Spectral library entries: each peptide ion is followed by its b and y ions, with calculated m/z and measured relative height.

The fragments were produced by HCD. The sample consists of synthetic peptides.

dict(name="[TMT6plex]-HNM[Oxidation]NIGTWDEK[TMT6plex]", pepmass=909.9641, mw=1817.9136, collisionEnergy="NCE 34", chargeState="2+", mz=[367.229, 376.276, 481.272, 505.318, 620.345, 742.350, 806.425, 855.434, 907.472, 964.494, 1077.578, 1191.621, 1314.610, 1452.699], intensity=[65, 57, 35, 100, 26, 9, 22, 17, 13, 61, 13, 17, 9, 9], ion=["b1+", "y1+", "b2+", "y2+", "y3+", "b4+", "y4+", "b5+", "y5+", "y6+", "y7+", "y8+", "b9+", "y10+"])

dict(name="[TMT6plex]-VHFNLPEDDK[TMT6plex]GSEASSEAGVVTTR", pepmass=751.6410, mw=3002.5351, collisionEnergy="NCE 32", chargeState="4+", mz=[175.119, 233.652, 276.167, 307.187, 329.239, 364.208, 377.214, 420.750, 466.298, 469.276, 476.283, 533.798, 551.972, 575.351, 591.311, 599.989, 613.366, 632.373, 643.004, 648.825, 666.683, 695.693, 703.410, 722.024, 727.409, 767.718, 827.454, 832.452, 840.493, 854.457, 855.964, 899.480, 911.971, 919.484, 964.002, 969.484, 999.520, 1006.516, 1034.006, 1043.036, 1077.553, 1082.532, 1139.074, 1151.074, 1206.596, 1215.103, 1350.650], intensity=[3, 4, 2, 10, 5, 100, 8, 26, 21, 2, 15, 2, 2, 5, 2, 2, 7, 27, 4, 2, 4, 2, 21, 8, 18, 1, 2, 7, 17, 8, 1, 1, 6, 8, 4, 6, 3, 7, 7, 2, 6, 42, 2, 2, 2, 2, 1], ion=["y1+", "b2++", "y2+", "b3++", "b1+", "b4++", "y3+", "b5++", "b2+", "b6++", "y4+", "b7++", "b10+++", "y5+", "b8++", "b12+++", "b3+", "y6+", "b13+++", "b9++", "b14+++", "b15+++", "y7+", "y19+++", "b4+", "b17+++", "b10++", "y8+", "b5+", "y15++", "b11++", "b12++", "y16++", "y9+", "b13++", "y17++", "b14++", "y10+", "y18++", "b15++", "y11+", "y19++", "y20++", "b17++", "y12+", "b19++", "y14+"])

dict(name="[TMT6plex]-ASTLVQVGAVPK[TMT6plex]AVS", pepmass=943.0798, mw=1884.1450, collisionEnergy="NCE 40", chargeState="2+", mz=[301.207, 388.239, 489.287, 602.371, 633.413, 701.440, 730.466, 805.506, 829.498, 841.024, 900.572, 928.567, 957.593, 985.588, 1056.625, 1155.693, 1184.720, 1283.788], intensity=[42, 37, 80, 91, 6, 56, 100, 8, 48, 3, 5, 15, 9, 17, 22, 8, 2, 1], ion=["b1+", "b2+", "b3+", "b4+", "y4+", "b5+", "y5+", "b12++", "b6+", "b13++", "y7+", "b7+", "y8+", "b8+", "b9+", "b10+", "y10+", "y11+"])

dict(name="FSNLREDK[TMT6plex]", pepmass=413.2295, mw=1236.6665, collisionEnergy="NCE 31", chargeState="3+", mz=[235.108, 376.276, 388.727, 445.269, 491.303, 502.290, 545.806, 620.345], intensity=[3, 9, 3, 8, 3, 39, 100, 6], ion=["b2+", "y1+", "y4++", "y5++", "y2+", "y6++", "y7++", "y3+"])

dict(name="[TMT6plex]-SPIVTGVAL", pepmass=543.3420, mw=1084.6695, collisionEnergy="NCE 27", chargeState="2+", mz=[132.102, 203.139, 460.277, 527.339, 626.407, 727.455, 784.477, 883.545, 954.582], intensity=[9, 37, 3, 9, 24, 10, 100, 46, 9], ion=["y1+", "y2+", "y5+", "b3+", "b4+", "b5+", "b6+", "b7+", "b8+"])

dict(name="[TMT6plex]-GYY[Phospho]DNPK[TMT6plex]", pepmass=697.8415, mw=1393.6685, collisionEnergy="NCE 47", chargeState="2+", mz=[287.192, 376.276, 450.255, 473.328, 587.371, 693.285, 808.312, 922.355], intensity=[48, 55, 43, 100, 15, 10, 33, 9], ion=["b1+", "y1+", "b2+", "y2+", "y3+", "b3+", "b4+", "b5+"])

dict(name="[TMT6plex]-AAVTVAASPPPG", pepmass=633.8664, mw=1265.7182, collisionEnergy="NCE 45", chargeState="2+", mz=[173.092, 270.145, 301.207, 367.198, 372.244, 471.313, 572.361, 671.429, 742.466, 813.503, 900.535], intensity=[60, 100, 22, 28, 48, 44, 66, 37, 32, 7, 1], ion=["y2+", "y3+", "b1+", "y4+", "b2+", "b3+", "b4+", "b5+", "b6+", "b7+", "b8+"])

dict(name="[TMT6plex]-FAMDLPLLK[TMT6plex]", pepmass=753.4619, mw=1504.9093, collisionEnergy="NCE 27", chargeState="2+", mz=[376.276, 377.239, 448.276, 489.360, 579.316, 694.343, 699.497, 807.427, 812.581, 927.608, 1017.564, 1058.648, 1129.685, 1130.648], intensity=[28, 25, 18, 14, 12, 100, 58, 50, 80, 13, 11, 10, 11, 15], ion=["y1+", "b1+", "b2+", "y2+", "b3+", "b4+", "y4+", "b5+", "y5+", "y6+", "b7+", "y7+", "y8+", "b8+"])

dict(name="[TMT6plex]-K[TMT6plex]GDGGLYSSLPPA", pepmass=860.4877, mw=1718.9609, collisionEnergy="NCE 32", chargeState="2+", mz=[187.108, 284.160, 493.805, 575.337, 587.428, 618.853, 662.369, 718.911, 759.477, 767.438, 873.519, 986.604, 1149.667, 1236.699, 1323.731, 1436.815], intensity=[39, 100, 7, 12, 5, 16, 34, 13, 10, 1, 2, 3, 3, 4, 10, 9], ion=["y2+", "y3+", "b6++", "b7++", "b1+", "b8++", "b9++", "b10++", "b3+", "b11++", "b5+", "b6+", "b7+", "b8+", "b9+", "b10+"])

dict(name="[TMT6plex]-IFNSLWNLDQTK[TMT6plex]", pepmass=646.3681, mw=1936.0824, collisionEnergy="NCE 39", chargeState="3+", mz=[343.254, 376.276, 477.323, 490.323, 604.366, 605.382, 691.398, 720.409, 804.482, 833.493, 947.536, 990.561, 1104.604], intensity=[37, 80, 65, 16, 46, 60, 100, 80, 90, 20, 20, 13, 13], ion=["b1+", "y1+", "y2+", "b2+", "b3+", "y3+", "b4+", "y4+", "b5+", "y5+", "y6+", "b6+", "b7+"])

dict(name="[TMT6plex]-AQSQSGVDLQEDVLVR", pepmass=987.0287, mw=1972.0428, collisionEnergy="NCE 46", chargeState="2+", mz=[175.119, 274.187, 301.207, 387.271, 429.266, 486.340, 516.298, 601.367, 644.357, 730.409, 731.389, 788.410, 858.468, 887.478, 971.552, 1002.505, 1086.579, 1115.589, 1242.669, 1243.648], intensity=[100, 15, 83, 14, 56, 70, 25, 12, 25, 3, 15, 25, 2, 6, 15, 29, 1, 3, 1, 1], ion=["y1+", "y2+", "b1+", "y3+", "b2+", "y4+", "b3+", "y5+", "b4+", "y6+", "b5+", "b6+", "y7+", "b7+", "y8+", "b8+", "y9+", "b9+", "y11+", "b10+"])